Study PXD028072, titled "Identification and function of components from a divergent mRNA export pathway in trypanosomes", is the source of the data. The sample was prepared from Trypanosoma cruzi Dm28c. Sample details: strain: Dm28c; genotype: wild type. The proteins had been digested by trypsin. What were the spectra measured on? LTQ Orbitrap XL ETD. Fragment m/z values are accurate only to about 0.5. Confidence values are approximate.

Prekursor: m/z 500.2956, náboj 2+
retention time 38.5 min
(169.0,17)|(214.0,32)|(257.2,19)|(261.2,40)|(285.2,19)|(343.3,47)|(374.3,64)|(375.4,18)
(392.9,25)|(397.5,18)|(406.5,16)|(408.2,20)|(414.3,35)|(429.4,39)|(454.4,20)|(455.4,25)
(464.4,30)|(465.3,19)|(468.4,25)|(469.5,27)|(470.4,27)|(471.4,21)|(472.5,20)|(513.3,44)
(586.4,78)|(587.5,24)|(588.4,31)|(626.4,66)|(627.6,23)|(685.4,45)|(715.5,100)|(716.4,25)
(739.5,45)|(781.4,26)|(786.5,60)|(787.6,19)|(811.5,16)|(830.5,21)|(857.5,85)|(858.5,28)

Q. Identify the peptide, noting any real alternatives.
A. AAAAEVILNK [very strong]

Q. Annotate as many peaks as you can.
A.
m/z 214.0: b(3)
m/z 257.2: a(4)
m/z 261.2: y(2)
m/z 285.2: b(4)
m/z 374.3: y(3)
m/z 375.4: y(3) iso1
m/z 414.3: b(5)
m/z 429.4: y(8)(2+)
m/z 470.4: y(4)-NH3
m/z 513.3: b(6)
m/z 586.4: y(5)
m/z 587.5: y(5) iso1
m/z 626.4: b(7)
m/z 715.5: y(6)
m/z 716.4: y(6) iso1
m/z 739.5: b(8)
m/z 786.5: y(7)
m/z 787.6: y(7) iso1
m/z 857.5: y(8)
m/z 858.5: y(8) iso1

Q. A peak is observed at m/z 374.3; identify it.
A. The ion observed at m/z 374.3 is y(3). It represents the last 3 residues (LNK), charge 1+.

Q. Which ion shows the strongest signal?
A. Peak m/z 715.5 -> y(6): the last 6 residues (EVILNK), charge 1+.

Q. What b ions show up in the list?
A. b3, b4, b5, b6, b7 and b8.